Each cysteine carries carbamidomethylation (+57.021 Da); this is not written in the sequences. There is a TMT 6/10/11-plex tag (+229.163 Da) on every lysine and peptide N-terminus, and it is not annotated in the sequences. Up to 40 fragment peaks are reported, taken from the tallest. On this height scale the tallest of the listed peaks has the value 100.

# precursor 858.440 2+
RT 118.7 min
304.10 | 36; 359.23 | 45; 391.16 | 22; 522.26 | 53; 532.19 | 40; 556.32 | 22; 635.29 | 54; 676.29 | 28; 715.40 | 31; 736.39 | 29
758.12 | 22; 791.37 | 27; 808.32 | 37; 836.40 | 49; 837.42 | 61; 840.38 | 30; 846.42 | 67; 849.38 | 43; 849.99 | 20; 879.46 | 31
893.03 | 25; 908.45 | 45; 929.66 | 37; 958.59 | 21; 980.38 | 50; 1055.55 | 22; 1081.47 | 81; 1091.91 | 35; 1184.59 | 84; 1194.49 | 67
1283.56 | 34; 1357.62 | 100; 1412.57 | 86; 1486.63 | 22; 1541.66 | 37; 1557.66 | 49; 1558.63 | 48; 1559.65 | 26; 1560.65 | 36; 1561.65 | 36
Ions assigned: y(2) +ER at 304.10, y(4) +VE at 532.19, y(6) +FE at 808.32, y(7) +A at 879.46, y(8) +T at 980.38, y(9) +T at 1081.47, y(10) +L at 1194.49, y(11) +Y at 1357.62, b(1) +E at 359.23, b(2) +Y at 522.26, b(3) +L at 635.29, b(4) +T at 736.39, b(5) +T at 837.42, b(6) +A at 908.45, b(7) +F at 1055.55, b(8) +E at 1184.59, b(9) +V at 1283.56, b(10) +E at 1412.57, b(11) +E at 1541.66, y(6)-NH3 at 791.37, precursor-H2O^2 at 849.38
Putative IDs:
  EYLTTAFEVEER 99%
Modified residues: only the fixed ones | Share of listed intensity explained: 63% | Bond coverage: 11 of 11 | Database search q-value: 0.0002 | Protein: Src kinase-associated phosphoprotein 1 (SKAP1, Q86WV1) | Protein positions: 348-359 | Order not shown by the fragments: none

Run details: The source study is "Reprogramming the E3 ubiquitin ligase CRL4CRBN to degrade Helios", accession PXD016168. Sample organism: Homo sapiens. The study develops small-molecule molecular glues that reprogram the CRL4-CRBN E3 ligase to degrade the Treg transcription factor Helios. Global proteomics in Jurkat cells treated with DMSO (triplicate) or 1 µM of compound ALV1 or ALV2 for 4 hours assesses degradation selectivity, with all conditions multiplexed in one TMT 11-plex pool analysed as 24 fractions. Experimental condition: run type: fraction series; strain: Jurkat; material: cells; health: T-cell acute lymphoblastic leukemia cell line; time: 4 hours; tmt channels: vehicle (DMSO) x3, ALV1 1 µM, ALV2 1 µM; fraction: 5. The protease here was trypsin. Spectra from Orbitrap Fusion Lumos, fragmentation method CID. Fragment tolerance: 0.5 m/z.